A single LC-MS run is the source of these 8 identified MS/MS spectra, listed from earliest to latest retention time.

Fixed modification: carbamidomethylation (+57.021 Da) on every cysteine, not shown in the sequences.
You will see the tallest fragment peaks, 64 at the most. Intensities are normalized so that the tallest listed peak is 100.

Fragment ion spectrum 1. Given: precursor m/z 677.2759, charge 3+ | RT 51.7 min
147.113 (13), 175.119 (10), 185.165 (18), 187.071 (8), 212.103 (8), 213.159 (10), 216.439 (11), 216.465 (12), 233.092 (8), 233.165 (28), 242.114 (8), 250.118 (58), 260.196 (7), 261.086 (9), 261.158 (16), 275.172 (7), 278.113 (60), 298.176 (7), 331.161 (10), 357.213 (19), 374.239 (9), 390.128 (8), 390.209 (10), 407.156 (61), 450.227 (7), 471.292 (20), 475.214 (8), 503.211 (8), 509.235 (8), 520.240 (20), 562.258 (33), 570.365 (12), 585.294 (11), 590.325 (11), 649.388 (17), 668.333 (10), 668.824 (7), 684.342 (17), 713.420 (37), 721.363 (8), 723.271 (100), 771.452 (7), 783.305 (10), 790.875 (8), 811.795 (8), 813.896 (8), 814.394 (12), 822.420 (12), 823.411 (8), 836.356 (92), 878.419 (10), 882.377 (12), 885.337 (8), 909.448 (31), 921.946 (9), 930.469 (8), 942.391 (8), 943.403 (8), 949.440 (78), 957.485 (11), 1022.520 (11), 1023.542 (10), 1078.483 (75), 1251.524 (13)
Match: IFFDTDDDDDM(ox)PHSTSR
Match probability: 90%
Identified fragments:
147.113 13 unassigned
175.119 10 y1
185.165 18 unassigned
187.071 8 unassigned
212.103 8 unassigned
213.159 10 unassigned
216.439 11 unassigned
216.465 12 unassigned
233.092 8 unassigned
233.165 28 a2
242.114 8 unassigned
250.118 58 unassigned
260.196 7 unassigned
261.086 9 unassigned
261.158 16 b2
275.172 7 unassigned
278.113 60 unassigned
298.176 7 unassigned
331.161 10 unassigned
357.213 19 unassigned
374.239 9 unassigned
390.128 8 unassigned
390.209 10 unassigned
407.156 61 unassigned
450.227 7 y4
471.292 20 unassigned
475.214 8 unassigned
503.211 8 unassigned
509.235 8 unassigned
520.240 20 unassigned
562.258 33 unassigned
570.365 12 unassigned
585.294 11 unassigned
590.325 11 unassigned
649.388 17 unassigned
668.333 10 unassigned
668.824 7 unassigned
684.342 17 y6
713.420 37 unassigned
721.363 8 unassigned
723.271 100 unassigned
771.452 7 unassigned
783.305 10 unassigned
790.875 8 unassigned
811.795 8 y14++
813.896 8 unassigned
814.394 12 unassigned
822.420 12 unassigned
823.411 8 unassigned
836.356 92 b7-H2O
878.419 10 unassigned
882.377 12 unassigned
885.337 8 y15++
909.448 31 unassigned
921.946 9 unassigned
930.469 8 unassigned
942.391 8 unassigned
943.403 8 unassigned
949.440 78 unassigned
957.485 11 unassigned
1022.520 11 unassigned
1023.542 10 unassigned
1078.483 75 unassigned
1251.524 13 unassigned
Probable co-eluting peptide: VLVHPPQDGEDEPELVQK, 3+, precursor 677.01. Ions: y1 = 147.113, b2 = 213.159, y2 = 275.172, y3 = 374.239, y6 = 713.420, b7 = 771.452, y8 = 957.485

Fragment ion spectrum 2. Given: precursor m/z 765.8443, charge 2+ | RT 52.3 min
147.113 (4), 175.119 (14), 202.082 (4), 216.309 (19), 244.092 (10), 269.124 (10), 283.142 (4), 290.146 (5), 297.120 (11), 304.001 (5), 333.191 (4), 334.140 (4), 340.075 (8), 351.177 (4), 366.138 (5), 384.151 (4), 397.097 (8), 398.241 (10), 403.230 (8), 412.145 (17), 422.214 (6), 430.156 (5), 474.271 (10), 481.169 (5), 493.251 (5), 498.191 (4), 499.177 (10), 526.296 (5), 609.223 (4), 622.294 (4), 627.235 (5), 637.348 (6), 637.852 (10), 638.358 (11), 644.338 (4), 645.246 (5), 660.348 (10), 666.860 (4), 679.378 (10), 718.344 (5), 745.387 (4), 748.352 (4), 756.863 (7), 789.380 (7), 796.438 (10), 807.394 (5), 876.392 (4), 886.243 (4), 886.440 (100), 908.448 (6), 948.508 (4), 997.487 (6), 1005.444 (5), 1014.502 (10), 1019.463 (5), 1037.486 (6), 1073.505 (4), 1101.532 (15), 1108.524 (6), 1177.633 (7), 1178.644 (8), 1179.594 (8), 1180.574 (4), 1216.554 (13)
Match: EGGADSQPEWALDR
Match probability: 99%
Identified fragments:
147.113 4 unassigned
175.119 14 y1
202.082 4 unassigned
216.309 19 unassigned
244.092 10 b3
269.124 10 unassigned
283.142 4 unassigned
290.146 5 y2
297.120 11 b4-H2O
304.001 5 unassigned
333.191 4 unassigned
334.140 4 unassigned
340.075 8 unassigned
351.177 4 unassigned
366.138 5 unassigned
384.151 4 unassigned
397.097 8 unassigned
398.241 10 unassigned
403.230 8 y3
412.145 17 b5-H2O
422.214 6 unassigned
430.156 5 b5
474.271 10 y4
481.169 5 unassigned
493.251 5 unassigned
498.191 4 unassigned
499.177 10 b6-H2O
526.296 5 unassigned
609.223 4 unassigned
622.294 4 unassigned
627.235 5 b7-H2O
637.348 6 unassigned
637.852 10 unassigned
638.358 11 unassigned
644.338 4 unassigned
645.246 5 b7
660.348 10 y5
666.860 4 unassigned
679.378 10 unassigned
718.344 5 unassigned
745.387 4 unassigned
748.352 4 unassigned
756.863 7 unassigned
789.380 7 y6
796.438 10 unassigned
807.394 5 unassigned
876.392 4 unassigned
886.243 4 unassigned
886.440 100 y7
908.448 6 unassigned
948.508 4 unassigned
997.487 6 unassigned
1005.444 5 unassigned
1014.502 10 y8
1019.463 5 unassigned
1037.486 6 unassigned
1073.505 4 unassigned
1101.532 15 y9
1108.524 6 unassigned
1177.633 7 unassigned
1178.644 8 unassigned
1179.594 8 unassigned
1180.574 4 unassigned
1216.554 13 y10

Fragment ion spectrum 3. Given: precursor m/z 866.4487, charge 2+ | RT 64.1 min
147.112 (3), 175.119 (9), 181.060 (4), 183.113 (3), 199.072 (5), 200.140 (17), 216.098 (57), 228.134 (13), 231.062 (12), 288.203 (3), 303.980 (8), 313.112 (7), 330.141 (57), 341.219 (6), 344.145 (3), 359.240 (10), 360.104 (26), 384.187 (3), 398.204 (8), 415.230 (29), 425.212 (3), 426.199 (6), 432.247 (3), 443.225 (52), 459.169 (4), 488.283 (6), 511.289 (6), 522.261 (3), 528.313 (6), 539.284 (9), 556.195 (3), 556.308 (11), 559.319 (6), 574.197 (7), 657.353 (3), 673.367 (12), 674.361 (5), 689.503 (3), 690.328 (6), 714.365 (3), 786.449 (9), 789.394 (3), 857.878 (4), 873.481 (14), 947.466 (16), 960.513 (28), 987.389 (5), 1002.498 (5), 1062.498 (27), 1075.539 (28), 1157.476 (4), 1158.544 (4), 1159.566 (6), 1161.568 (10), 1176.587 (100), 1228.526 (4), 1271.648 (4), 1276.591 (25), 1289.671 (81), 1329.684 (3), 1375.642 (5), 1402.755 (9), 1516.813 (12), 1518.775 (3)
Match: SQNIITDSSLNAEAIR
Match probability: 99%
Identified fragments:
147.112 3 unassigned
175.119 9 y1
181.060 4 unassigned
183.113 3 unassigned
199.072 5 b2-NH3
200.140 17 internal NI-CO
216.098 57 b2
228.134 13 internal NI
231.062 12 unassigned
288.203 3 y2
303.980 8 unassigned
313.112 7 b3-NH3
330.141 57 b3
341.219 6 internal NII
344.145 3 unassigned
359.240 10 y3
360.104 26 unassigned
384.187 3 unassigned
398.204 8 unassigned
415.230 29 a4
425.212 3 b4-H2O
426.199 6 b4-NH3
432.247 3 unassigned
443.225 52 b4
459.169 4 unassigned
488.283 6 y4
511.289 6 unassigned
522.261 3 unassigned
528.313 6 a5
539.284 9 b5-NH3
556.195 3 unassigned
556.308 11 b5
559.319 6 y5
574.197 7 unassigned
657.353 3 b6
673.367 12 y6
674.361 5 unassigned
689.503 3 unassigned
690.328 6 unassigned
714.365 3 unassigned
786.449 9 y7
789.394 3 unassigned
857.878 4 unassigned
873.481 14 y8
947.466 16 unassigned
960.513 28 y9
987.389 5 unassigned
1002.498 5 unassigned
1062.498 27 unassigned
1075.539 28 y10
1157.476 4 unassigned
1158.544 4 unassigned
1159.566 6 y11-NH3
1161.568 10 unassigned
1176.587 100 y11
1228.526 4 unassigned
1271.648 4 unassigned
1276.591 25 unassigned
1289.671 81 y12
1329.684 3 unassigned
1375.642 5 unassigned
1402.755 9 y13
1516.813 12 unassigned
1518.775 3 unassigned

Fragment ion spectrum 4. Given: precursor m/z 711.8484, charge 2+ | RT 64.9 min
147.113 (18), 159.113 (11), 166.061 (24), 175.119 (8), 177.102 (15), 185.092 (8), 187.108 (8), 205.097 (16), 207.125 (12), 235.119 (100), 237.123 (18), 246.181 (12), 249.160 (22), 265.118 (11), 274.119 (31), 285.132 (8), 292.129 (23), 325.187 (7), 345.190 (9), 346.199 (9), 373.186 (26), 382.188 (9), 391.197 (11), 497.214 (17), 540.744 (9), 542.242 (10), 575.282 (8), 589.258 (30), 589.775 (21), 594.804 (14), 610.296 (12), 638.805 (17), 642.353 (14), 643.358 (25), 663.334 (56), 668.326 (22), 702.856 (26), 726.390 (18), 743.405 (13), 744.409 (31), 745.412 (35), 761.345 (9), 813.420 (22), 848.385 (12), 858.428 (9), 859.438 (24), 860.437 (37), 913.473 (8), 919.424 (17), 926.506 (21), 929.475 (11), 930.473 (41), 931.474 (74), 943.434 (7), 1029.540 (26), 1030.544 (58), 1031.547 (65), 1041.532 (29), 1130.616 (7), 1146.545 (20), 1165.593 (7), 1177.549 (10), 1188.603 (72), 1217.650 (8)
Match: YLGGIASPDESWK
Match probability: 90%
Identified fragments:
147.113 18 y1
159.113 11 unassigned
166.061 24 unassigned
175.119 8 unassigned
177.102 15 unassigned
185.092 8 unassigned
187.108 8 unassigned
205.097 16 unassigned
207.125 12 unassigned
235.119 100 unassigned
237.123 18 unassigned
246.181 12 unassigned
249.160 22 a2
265.118 11 unassigned
274.119 31 unassigned
285.132 8 unassigned
292.129 23 unassigned
325.187 7 unassigned
345.190 9 unassigned
346.199 9 unassigned
373.186 26 b4-H2O
382.188 9 unassigned
391.197 11 b4
497.214 17 unassigned
540.744 9 unassigned
542.242 10 unassigned
575.282 8 unassigned
589.258 30 unassigned
589.775 21 unassigned
594.804 14 unassigned
610.296 12 unassigned
638.805 17 unassigned
642.353 14 unassigned
643.358 25 unassigned
663.334 56 unassigned
668.326 22 unassigned
702.856 26 p-H2O++
726.390 18 unassigned
743.405 13 unassigned
744.409 31 unassigned
745.412 35 unassigned
761.345 9 y6
813.420 22 unassigned
848.385 12 y7
858.428 9 unassigned
859.438 24 unassigned
860.437 37 unassigned
913.473 8 unassigned
919.424 17 y8
926.506 21 unassigned
929.475 11 unassigned
930.473 41 unassigned
931.474 74 unassigned
943.434 7 unassigned
1029.540 26 unassigned
1030.544 58 unassigned
1031.547 65 unassigned
1041.532 29 unassigned
1130.616 7 unassigned
1146.545 20 y11
1165.593 7 unassigned
1177.549 10 unassigned
1188.603 72 unassigned
1217.650 8 unassigned

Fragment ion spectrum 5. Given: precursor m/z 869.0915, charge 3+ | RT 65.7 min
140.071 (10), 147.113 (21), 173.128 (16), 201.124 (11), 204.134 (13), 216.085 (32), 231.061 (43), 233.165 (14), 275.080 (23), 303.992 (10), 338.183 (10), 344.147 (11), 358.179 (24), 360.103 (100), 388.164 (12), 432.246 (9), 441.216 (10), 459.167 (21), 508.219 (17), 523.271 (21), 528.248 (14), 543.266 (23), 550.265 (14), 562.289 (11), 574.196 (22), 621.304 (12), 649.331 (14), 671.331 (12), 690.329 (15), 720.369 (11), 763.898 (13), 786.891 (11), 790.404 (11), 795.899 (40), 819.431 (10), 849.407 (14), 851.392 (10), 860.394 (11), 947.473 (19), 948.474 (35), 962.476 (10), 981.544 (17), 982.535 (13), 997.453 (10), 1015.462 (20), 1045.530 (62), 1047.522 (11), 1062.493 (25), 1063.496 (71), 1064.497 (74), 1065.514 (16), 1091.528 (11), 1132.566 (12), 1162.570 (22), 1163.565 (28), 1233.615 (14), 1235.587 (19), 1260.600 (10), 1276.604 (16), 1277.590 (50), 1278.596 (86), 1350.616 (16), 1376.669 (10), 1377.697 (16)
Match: SLQDEGQSAVPLM(ox)TSPEAVVAM(ox)GQK
Match probability: 90%
Identified fragments:
140.071 10 unassigned
147.113 21 y1
173.128 16 a2
201.124 11 b2
204.134 13 unassigned
216.085 32 unassigned
231.061 43 unassigned
233.165 14 unassigned
275.080 23 unassigned
303.992 10 unassigned
338.183 10 unassigned
344.147 11 unassigned
358.179 24 internal PLM(ox)
360.103 100 unassigned
388.164 12 unassigned
432.246 9 unassigned
441.216 10 unassigned
459.167 21 unassigned
508.219 17 unassigned
523.271 21 y10++
528.248 14 unassigned
543.266 23 unassigned
550.265 14 y5
562.289 11 unassigned
574.196 22 unassigned
621.304 12 unassigned
649.331 14 y6
671.331 12 unassigned
690.329 15 unassigned
720.369 11 unassigned
763.898 13 y15-CH4SO++
786.891 11 y15-H2O++
790.404 11 unassigned
795.899 40 y15++
819.431 10 y8
849.407 14 unassigned
851.392 10 unassigned
860.394 11 unassigned
947.473 19 unassigned
948.474 35 y9
962.476 10 unassigned
981.544 17 unassigned
982.535 13 unassigned
997.453 10 b10-H2O
1015.462 20 b10
1045.530 62 y10
1047.522 11 unassigned
1062.493 25 unassigned
1063.496 71 unassigned
1064.497 74 unassigned
1065.514 16 unassigned
1091.528 11 unassigned
1132.566 12 y11
1162.570 22 unassigned
1163.565 28 unassigned
1233.615 14 y12
1235.587 19 unassigned
1260.600 10 unassigned
1276.604 16 unassigned
1277.590 50 unassigned
1278.596 86 unassigned
1350.616 16 unassigned
1376.669 10 unassigned
1377.697 16 unassigned

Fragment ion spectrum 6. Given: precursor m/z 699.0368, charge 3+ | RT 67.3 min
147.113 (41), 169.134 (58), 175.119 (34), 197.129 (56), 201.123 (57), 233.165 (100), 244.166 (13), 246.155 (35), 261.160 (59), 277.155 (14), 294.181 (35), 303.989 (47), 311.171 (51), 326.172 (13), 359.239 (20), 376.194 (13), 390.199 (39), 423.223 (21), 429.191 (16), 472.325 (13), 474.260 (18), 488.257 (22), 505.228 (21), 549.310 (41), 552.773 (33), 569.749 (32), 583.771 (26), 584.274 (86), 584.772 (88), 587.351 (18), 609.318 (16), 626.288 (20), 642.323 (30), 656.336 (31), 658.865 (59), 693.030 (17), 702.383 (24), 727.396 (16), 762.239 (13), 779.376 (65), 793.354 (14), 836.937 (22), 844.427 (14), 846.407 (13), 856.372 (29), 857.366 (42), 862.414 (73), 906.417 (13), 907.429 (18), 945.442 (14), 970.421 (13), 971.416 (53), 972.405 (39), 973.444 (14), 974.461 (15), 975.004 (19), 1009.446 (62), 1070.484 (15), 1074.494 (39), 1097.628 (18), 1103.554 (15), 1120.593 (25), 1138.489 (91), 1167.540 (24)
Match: RLEAGDHPVELLARDFEK
Match probability: 90%
Identified fragments:
147.113 41 y1
169.134 58 unassigned
175.119 34 unassigned
197.129 56 unassigned
201.123 57 unassigned
233.165 100 unassigned
244.166 13 unassigned
246.155 35 unassigned
261.160 59 unassigned
277.155 14 unassigned
294.181 35 unassigned
303.989 47 unassigned
311.171 51 unassigned
326.172 13 internal PVE
359.239 20 unassigned
376.194 13 unassigned
390.199 39 b7++
423.223 21 y3
429.191 16 unassigned
472.325 13 unassigned
474.260 18 unassigned
488.257 22 b9++
505.228 21 unassigned
549.310 41 unassigned
552.773 33 b10++
569.749 32 unassigned
583.771 26 unassigned
584.274 86 unassigned
584.772 88 unassigned
587.351 18 unassigned
609.318 16 b11++
626.288 20 unassigned
642.323 30 b6
656.336 31 unassigned
658.865 59 y11++
693.030 17 p-H2O+++
702.383 24 unassigned
727.396 16 y12++
762.239 13 unassigned
779.376 65 b7
793.354 14 unassigned
836.937 22 b15++
844.427 14 unassigned
846.407 13 unassigned
856.372 29 unassigned
857.366 42 unassigned
862.414 73 unassigned
906.417 13 unassigned
907.429 18 unassigned
945.442 14 unassigned
970.421 13 unassigned
971.416 53 unassigned
972.405 39 unassigned
973.444 14 unassigned
974.461 15 unassigned
975.004 19 b17++
1009.446 62 unassigned
1070.484 15 unassigned
1074.494 39 unassigned
1097.628 18 unassigned
1103.554 15 y9-NH3
1120.593 25 y9
1138.489 91 unassigned
1167.540 24 unassigned

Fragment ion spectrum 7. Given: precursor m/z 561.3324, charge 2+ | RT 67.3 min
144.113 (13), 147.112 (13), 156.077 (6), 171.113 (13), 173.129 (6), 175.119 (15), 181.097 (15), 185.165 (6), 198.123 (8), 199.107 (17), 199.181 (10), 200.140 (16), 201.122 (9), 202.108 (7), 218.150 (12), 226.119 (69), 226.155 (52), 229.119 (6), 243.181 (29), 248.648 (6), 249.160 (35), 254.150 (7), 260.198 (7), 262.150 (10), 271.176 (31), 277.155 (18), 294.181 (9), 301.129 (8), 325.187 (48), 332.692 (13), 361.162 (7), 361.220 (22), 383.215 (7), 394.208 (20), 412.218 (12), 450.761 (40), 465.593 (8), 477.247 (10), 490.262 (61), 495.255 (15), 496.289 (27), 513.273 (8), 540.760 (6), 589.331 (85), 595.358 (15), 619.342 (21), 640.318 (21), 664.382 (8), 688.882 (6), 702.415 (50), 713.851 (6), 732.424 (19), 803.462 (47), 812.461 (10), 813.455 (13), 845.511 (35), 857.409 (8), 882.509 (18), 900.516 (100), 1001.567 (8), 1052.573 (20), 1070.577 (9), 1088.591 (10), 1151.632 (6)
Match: YLLISNTGIK
Match probability: 90%
Identified fragments:
144.113 13 unassigned
147.112 13 y1
156.077 6 unassigned
171.113 13 unassigned
173.129 6 unassigned
175.119 15 unassigned
181.097 15 unassigned
185.165 6 unassigned
198.123 8 unassigned
199.107 17 unassigned
199.181 10 unassigned
200.140 16 unassigned
201.122 9 unassigned
202.108 7 unassigned
218.150 12 unassigned
226.119 69 unassigned
226.155 52 unassigned
229.119 6 unassigned
243.181 29 unassigned
248.648 6 unassigned
249.160 35 a2
254.150 7 unassigned
260.198 7 y2
262.150 10 unassigned
271.176 31 unassigned
277.155 18 b2
294.181 9 unassigned
301.129 8 unassigned
325.187 48 unassigned
332.692 13 unassigned
361.162 7 unassigned
361.220 22 unassigned
383.215 7 unassigned
394.208 20 unassigned
412.218 12 unassigned
450.761 40 unassigned
465.593 8 unassigned
477.247 10 unassigned
490.262 61 unassigned
495.255 15 unassigned
496.289 27 unassigned
513.273 8 unassigned
540.760 6 unassigned
589.331 85 unassigned
595.358 15 unassigned
619.342 21 y6
640.318 21 unassigned
664.382 8 unassigned
688.882 6 unassigned
702.415 50 unassigned
713.851 6 unassigned
732.424 19 y7
803.462 47 unassigned
812.461 10 unassigned
813.455 13 unassigned
845.511 35 y8
857.409 8 unassigned
882.509 18 unassigned
900.516 100 unassigned
1001.567 8 unassigned
1052.573 20 unassigned
1070.577 9 unassigned
1088.591 10 unassigned
1151.632 6 unassigned

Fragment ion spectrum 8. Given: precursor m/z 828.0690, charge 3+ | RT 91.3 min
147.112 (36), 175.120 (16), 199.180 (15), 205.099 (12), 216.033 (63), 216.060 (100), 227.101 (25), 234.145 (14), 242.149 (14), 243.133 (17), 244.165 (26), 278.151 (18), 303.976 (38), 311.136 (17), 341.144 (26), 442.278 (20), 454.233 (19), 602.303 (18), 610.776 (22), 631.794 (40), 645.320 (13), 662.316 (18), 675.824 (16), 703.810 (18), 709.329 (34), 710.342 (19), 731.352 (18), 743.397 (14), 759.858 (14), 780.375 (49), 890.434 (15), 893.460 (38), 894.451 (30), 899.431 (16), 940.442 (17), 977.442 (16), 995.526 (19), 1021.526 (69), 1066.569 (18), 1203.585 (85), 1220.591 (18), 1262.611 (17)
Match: LPEFGHFASFEAQGALANM(ox)AVMK
Match probability: 85%
Identified fragments:
147.112 36 y1
175.120 16 unassigned
199.180 15 unassigned
205.099 12 internal FG
216.033 63 unassigned
216.060 100 unassigned
227.101 25 internal PE
234.145 14 unassigned
242.149 14 internal GAL
243.133 17 unassigned
244.165 26 unassigned
278.151 18 y2
303.976 38 unassigned
311.136 17 unassigned
341.144 26 unassigned
442.278 20 unassigned
454.233 19 unassigned
602.303 18 y12-NH3++
610.776 22 unassigned
631.794 40 b11++
645.320 13 unassigned
662.316 18 unassigned
675.824 16 unassigned
703.810 18 unassigned
709.329 34 y6
710.342 19 unassigned
731.352 18 b13++
743.397 14 unassigned
759.858 14 b14++
780.375 49 y7
890.434 15 unassigned
893.460 38 y8
894.451 30 unassigned
899.431 16 b8
940.442 17 unassigned
977.442 16 unassigned
995.526 19 unassigned
1021.526 69 y10
1066.569 18 unassigned
1203.585 85 y12-NH3
1220.591 18 y12
1262.611 17 unassigned

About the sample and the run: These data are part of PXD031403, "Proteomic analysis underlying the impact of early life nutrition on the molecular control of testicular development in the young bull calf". Sampled organism(s): Bos taurus. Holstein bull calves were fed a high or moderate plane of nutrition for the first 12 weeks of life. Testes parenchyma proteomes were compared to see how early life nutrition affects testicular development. Experimental condition: material: testes parenchyma. Proteins were subjected to digestion with trypsin. Tandem mass spectra were obtained on Q Exactive by means of HCD fragmentation.